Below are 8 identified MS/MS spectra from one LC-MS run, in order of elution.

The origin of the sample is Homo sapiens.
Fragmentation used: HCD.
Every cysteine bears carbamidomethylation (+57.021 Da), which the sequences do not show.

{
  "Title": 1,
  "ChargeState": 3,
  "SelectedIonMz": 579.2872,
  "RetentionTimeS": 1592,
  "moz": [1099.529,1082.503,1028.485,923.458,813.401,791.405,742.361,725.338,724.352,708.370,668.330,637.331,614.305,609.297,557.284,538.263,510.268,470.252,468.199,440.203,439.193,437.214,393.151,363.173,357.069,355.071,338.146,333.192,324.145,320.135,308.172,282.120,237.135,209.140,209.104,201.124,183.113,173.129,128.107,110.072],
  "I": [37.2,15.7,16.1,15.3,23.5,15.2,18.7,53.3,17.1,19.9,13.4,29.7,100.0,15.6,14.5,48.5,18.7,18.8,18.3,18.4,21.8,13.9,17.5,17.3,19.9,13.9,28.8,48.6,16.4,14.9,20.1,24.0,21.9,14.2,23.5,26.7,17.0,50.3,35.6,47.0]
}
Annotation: 333.192 = y2, 470.252 = y3, 557.284 = y4, 614.305 = y5, 742.361 = y6, 813.401 = y7, 1028.485 = y9, 1099.529 = y10, 668.330 = y12 2+, 201.124 = b2, 538.263 = b5, 637.331 = b6, 708.370 = b7, 923.458 = b9, 724.352 = y6-H2O, 725.338 = y6-NH3, 363.173 = y6-NH3 2+, 1082.503 = y10-NH3, 183.113 = b2-H2O, 791.405 = b8-H2O, 173.129 = a2, 510.268 = a5, 209.104 = int. AH, 209.140 = int. HV-CO, 237.135 = int. HV, 282.120 = int. GSH, 308.172 = int. AHV, 320.135 = int. EAH-H2O, 324.145 = int. HW, 338.146 = int. EAH, 437.214 = int. EAHV, 439.193 = int. TEAH, 468.199 = int. GSHW, 110.072 = H immonium
Interpretation: VTEAHVATNAQGSHWK, 99%
Modifications: none
Precursor mass error: -2.3 ppm

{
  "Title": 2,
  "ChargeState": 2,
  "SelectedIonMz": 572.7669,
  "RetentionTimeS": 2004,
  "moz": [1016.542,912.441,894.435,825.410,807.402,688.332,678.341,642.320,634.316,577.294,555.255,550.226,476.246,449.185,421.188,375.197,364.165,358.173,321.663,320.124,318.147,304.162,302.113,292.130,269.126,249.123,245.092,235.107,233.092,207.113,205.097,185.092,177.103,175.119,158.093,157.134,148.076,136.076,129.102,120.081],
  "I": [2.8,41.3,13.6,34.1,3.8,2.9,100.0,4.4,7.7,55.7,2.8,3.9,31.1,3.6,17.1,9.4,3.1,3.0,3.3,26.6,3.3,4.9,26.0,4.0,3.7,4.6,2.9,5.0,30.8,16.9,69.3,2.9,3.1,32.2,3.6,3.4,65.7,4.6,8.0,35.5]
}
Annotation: 175.119 = y1, 304.162 = y2, 375.197 = y3, 476.246 = y4, 577.294 = y5, 678.341 = y6, 825.410 = y7, 320.124 = b2, 158.093 = y1-NH3, 358.173 = y3-NH3, 807.402 = y7-H2O, 302.113 = b2-H2O, 449.185 = b3-H2O, 550.226 = b4-H2O, 292.130 = a2, 249.123 = int. FT, 120.081 = F immonium, 136.076 = Y immonium
Interpretation: (+42.01)-YNFTTTAER, 99%
Modifications: acetylation on the N-terminus
Precursor mass error: -0.4 ppm

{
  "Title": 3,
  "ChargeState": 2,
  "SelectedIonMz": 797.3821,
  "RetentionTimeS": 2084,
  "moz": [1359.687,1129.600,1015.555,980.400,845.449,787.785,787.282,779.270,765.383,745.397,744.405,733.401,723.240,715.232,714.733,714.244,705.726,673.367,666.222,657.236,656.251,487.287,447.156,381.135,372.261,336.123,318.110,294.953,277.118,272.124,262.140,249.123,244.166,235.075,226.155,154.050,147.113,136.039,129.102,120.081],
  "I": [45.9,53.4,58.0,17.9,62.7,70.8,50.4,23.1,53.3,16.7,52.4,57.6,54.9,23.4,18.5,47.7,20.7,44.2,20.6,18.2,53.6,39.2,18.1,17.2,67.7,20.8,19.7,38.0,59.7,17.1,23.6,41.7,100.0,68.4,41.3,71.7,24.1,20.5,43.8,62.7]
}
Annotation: 147.113 = y1, 244.166 = y2, 372.261 = y3, 487.287 = y4, 673.367 = y5, 744.405 = y6, 845.449 = y7, 1015.555 = y9, 1129.600 = y10, 1359.687 = y12, 235.075 = b2, 336.123 = b3, 129.102 = y1-H2O, 226.155 = y2-H2O, 272.124 = b3-CH4SO, 318.110 = b3-H2O, 447.156 = b4-H2O, 765.383 = prec-CH4SO 2+
Interpretation: SM(+15.99)TENGLTAWDKPK, 99%
Modifications: oxidation on M2
Precursor mass error: -0.5 ppm

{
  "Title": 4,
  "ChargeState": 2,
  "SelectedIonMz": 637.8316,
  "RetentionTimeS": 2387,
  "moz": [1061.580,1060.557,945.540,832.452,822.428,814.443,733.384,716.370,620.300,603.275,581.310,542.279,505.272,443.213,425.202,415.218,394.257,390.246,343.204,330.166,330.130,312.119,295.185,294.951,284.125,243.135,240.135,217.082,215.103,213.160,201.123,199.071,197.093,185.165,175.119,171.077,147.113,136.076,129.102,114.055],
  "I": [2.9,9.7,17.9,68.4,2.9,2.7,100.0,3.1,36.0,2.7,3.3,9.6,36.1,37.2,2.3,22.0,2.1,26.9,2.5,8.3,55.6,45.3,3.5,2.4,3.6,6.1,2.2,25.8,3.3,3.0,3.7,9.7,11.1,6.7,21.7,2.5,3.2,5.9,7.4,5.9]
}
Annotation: 175.119 = y1, 390.246 = y3, 505.272 = y4, 620.300 = y5, 733.384 = y6, 832.452 = y7, 945.540 = y8, 1060.557 = y9, 581.310 = y10 2+, 114.055 = b1, 215.103 = b2, 330.130 = b3, 443.213 = b4, 542.279 = b5, 603.275 = y5-NH3, 814.443 = y7-H2O, 197.093 = b2-H2O, 312.119 = b3-H2O, 425.202 = b4-H2O, 415.218 = a4, 185.165 = int. LV-CO, 199.071 = int. TD-H2O, 213.160 = int. LV, 217.082 = int. TD, 330.166 = int. TDL
Interpretation: (+42.01)-ATDLVLDDSKR, 99%
Modifications: acetylation on the N-terminus
Precursor mass error: -2.2 ppm

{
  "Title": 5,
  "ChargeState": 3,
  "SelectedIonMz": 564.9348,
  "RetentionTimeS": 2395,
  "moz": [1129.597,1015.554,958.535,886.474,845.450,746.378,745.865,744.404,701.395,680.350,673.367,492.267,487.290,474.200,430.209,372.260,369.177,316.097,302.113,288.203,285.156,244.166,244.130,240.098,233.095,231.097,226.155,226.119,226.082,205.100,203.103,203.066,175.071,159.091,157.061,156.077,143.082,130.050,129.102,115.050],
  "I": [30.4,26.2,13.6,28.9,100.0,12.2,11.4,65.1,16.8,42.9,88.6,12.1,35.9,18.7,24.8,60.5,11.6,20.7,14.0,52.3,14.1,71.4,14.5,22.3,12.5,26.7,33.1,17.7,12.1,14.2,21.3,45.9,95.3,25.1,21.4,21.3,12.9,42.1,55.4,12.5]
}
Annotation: 244.166 = y2, 372.260 = y3, 487.290 = y4, 673.367 = y5, 744.404 = y6, 845.450 = y7, 958.535 = y8, 1015.554 = y9, 1129.597 = y10, 680.350 = y12 2+, 745.865 = y13 2+, 203.066 = b2, 129.102 = y1-H2O, 226.155 = y2-H2O, 316.097 = b3-H2O, 175.071 = a2, 203.103 = int. TE-CO, 205.100 = int. MT-CO, 231.097 = int. TE, 233.095 = int. MT, 244.130 = int. DK, 285.156 = int. NGL, 302.113 = int. WD, 430.209 = int. WDK, 474.200 = int. TAWD, 159.091 = W immonium
Interpretation: N(+0.98)SMTENGLTAWDKPK, 99%
Modifications: deamidation on N1
Precursor mass error: +0.0 ppm

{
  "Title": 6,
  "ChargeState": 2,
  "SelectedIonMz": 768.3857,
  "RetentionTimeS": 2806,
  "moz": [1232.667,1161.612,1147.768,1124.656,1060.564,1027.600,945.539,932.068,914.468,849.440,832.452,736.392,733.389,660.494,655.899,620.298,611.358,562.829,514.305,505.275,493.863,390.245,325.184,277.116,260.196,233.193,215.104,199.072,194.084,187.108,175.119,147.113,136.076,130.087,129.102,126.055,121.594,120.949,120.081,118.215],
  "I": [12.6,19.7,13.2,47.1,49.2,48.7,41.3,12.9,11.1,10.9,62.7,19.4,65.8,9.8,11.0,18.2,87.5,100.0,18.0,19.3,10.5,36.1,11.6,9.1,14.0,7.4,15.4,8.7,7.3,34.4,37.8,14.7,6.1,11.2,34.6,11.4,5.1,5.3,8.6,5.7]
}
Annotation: 175.119 = y1, 390.245 = y3, 505.275 = y4, 620.298 = y5, 733.389 = y6, 832.452 = y7, 945.539 = y8, 1060.564 = y9, 1161.612 = y10, 129.102 = a2, 736.392 = prec-CH4SO 2+
Interpretation: VGM(+15.99)ATDLVLDDSKR, 90%
Modifications: oxidation on M3
Precursor mass error: -6.0 ppm

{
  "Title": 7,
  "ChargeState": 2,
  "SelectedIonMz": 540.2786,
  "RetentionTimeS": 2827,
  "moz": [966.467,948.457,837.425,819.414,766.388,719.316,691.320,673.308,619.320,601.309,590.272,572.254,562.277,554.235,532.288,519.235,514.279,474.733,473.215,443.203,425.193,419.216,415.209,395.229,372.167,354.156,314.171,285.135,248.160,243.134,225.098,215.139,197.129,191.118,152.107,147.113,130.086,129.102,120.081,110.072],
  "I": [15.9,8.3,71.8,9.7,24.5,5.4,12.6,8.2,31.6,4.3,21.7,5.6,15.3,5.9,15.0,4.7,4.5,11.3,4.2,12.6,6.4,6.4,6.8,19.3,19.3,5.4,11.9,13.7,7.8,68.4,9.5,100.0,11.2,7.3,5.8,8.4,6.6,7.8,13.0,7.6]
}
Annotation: 147.113 = y1, 248.160 = y2, 395.229 = y3, 532.288 = y4, 619.320 = y5, 766.388 = y6, 837.425 = y7, 419.216 = y7 2+, 966.467 = y8, 243.134 = b2, 314.171 = b3, 129.102 = y1-H2O, 130.086 = y1-NH3, 514.279 = y4-H2O, 601.309 = y5-H2O, 819.414 = y7-H2O, 948.457 = y8-H2O, 474.733 = y8-H2O 2+, 215.139 = a2, 225.098 = int. SH, 285.135 = int. HF, 354.156 = int. FSH-H2O, 372.167 = int. FSH, 443.203 = int. AFSH, 473.215 = int. SHFT, 519.235 = int. FSHF, 110.072 = H immonium, 120.081 = F immonium
Interpretation: LEAFSHFTK, 99%
Modifications: none
Precursor mass error: -1.9 ppm

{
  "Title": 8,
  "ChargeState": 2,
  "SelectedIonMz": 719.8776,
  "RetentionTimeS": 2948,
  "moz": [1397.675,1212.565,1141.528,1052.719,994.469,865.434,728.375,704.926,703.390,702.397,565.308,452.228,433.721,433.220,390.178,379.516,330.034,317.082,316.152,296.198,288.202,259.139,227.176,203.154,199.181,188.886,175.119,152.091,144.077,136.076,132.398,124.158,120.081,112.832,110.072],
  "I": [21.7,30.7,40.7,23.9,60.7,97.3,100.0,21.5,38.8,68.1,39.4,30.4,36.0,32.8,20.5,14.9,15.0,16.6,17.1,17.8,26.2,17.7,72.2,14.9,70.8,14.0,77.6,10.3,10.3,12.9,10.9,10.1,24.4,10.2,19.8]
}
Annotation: 175.119 = y1, 452.228 = y3, 565.308 = y4, 728.375 = y5, 865.434 = y6, 433.220 = y6 2+, 994.469 = y7, 1141.528 = y8, 1212.565 = y9, 227.176 = b2, 199.181 = a2, 110.072 = H immonium, 120.081 = F immonium, 136.076 = Y immonium, 433.721 = y6 2+ isotope
Interpretation: LLAFEHYINYR, 99%
Modifications: none
Precursor mass error: +0.1 ppm